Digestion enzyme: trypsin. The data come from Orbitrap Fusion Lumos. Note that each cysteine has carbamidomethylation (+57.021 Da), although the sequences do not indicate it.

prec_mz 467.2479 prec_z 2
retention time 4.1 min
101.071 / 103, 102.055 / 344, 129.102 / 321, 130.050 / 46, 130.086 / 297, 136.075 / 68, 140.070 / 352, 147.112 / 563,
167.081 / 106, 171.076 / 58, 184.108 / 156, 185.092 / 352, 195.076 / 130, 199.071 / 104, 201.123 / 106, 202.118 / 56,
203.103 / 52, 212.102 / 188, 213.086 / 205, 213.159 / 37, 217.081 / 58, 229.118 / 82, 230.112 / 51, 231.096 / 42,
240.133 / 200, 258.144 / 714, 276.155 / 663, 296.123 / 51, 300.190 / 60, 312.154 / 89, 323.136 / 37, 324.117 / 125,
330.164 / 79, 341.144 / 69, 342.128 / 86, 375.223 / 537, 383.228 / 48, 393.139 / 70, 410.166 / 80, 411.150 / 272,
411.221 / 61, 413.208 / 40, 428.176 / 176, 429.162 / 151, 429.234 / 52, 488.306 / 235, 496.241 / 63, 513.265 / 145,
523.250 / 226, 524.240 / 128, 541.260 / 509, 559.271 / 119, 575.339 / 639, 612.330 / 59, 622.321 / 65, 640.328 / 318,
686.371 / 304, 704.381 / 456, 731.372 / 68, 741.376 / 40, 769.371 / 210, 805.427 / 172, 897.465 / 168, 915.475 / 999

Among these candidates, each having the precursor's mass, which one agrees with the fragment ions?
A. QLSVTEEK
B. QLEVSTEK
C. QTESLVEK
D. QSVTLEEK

Answer: C
Tally of matched b and y ions: 3 for A, 3 for B, 9 for C and 3 for D.

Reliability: confident
Ions assigned: [(147.112, "y1"), (276.155, "y2"), (375.223, "y3"), (488.306, "y4"), (575.339, "y5"), (704.381, "y6"), (805.427, "y7"), (230.112, "b2"), (559.271, "b5"), (129.102, "y1-H2O"), (130.086, "y1-NH3"), (258.144, "y2-H2O"), (686.371, "y6-H2O"), (212.102, "b2-H2O"), (213.086, "b2-NH3"), (341.144, "b3-H2O"), (342.128, "b3-NH3"), (428.176, "b4-H2O"), (429.162, "b4-NH3"), (541.260, "b5-H2O"), (640.328, "b6-H2O"), (769.371, "b7-H2O"), (101.071, "a1"), (202.118, "a2"), (199.071, "int ES-H2O"), (201.123, "int SL"), (203.103, "int TE-CO"), (213.159, "int LV"), (217.081, "int ES"), (229.118, "int VE"), (231.096, "int TE"), (300.190, "int SLV"), (312.154, "int ESL-H2O"), (330.164, "int ESL"), (429.234, "int ESLV"), (102.055, "imm E")]